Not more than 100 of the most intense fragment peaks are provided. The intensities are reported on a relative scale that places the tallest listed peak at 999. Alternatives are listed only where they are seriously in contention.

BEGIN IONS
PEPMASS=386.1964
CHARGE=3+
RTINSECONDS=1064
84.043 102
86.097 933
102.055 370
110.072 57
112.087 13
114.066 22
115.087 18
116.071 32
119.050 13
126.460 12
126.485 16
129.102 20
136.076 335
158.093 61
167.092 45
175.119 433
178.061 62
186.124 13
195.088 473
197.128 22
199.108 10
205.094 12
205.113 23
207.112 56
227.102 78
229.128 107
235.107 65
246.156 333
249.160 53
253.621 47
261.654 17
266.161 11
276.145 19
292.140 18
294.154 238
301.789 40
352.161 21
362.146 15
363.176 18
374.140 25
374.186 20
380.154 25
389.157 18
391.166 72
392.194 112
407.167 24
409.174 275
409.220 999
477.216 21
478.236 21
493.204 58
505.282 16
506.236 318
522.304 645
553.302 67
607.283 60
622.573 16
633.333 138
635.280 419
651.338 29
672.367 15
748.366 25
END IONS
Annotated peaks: y1 at 175.119 | y2 at 246.156 | y3 at 409.220 | y3 2+ at 205.113 | y4 at 522.304 | y4 2+ at 261.654 | b2 at 195.088 | b3 at 294.154 | b4 2+ at 205.094 | b5 at 506.236 | b5 2+ at 253.621 | b6 at 635.280 | b7 at 748.366 | y1-NH3 at 158.093 | y2-NH3 at 229.128 | y3-NH3 at 392.194 | y4-NH3 at 505.282 | y5-H2O at 633.333 | b3-H2O at 276.145 | a2 at 167.092 | a3 at 266.161 | a6 at 607.283 | internal PE-CO at 199.108 | internal YA-CO at 207.112 | internal PE at 227.102 | internal YA at 235.107 | internal HVD at 352.161 | imm. L/I at 86.097 | imm. E at 102.055 | imm. H at 110.072 | imm. R-NH3 at 112.087 | imm. Y at 136.076
Possible peptides: {"GHVDPEIYAR": 0.99}
Modified residues: none | Molecular formula: C51H77N15O16 | Share of listed intensity explained: 85% | Protein match: FAD dependent oxidoreductase domain-containing protein (SMACR_06593, A0A8S8ZTL9) | Location: 341-350 | Measured neutral mass: 1155.567 Da

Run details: Species of origin: Sordaria macrospora. The sample: strain: R19027 (wild type); genotype: wild type; genome: PRJNA391581; material: mycelium; time: 7 days; medium: BMM liquid medium; method: trypsin digestion, pH 8. The protease used was trypsin.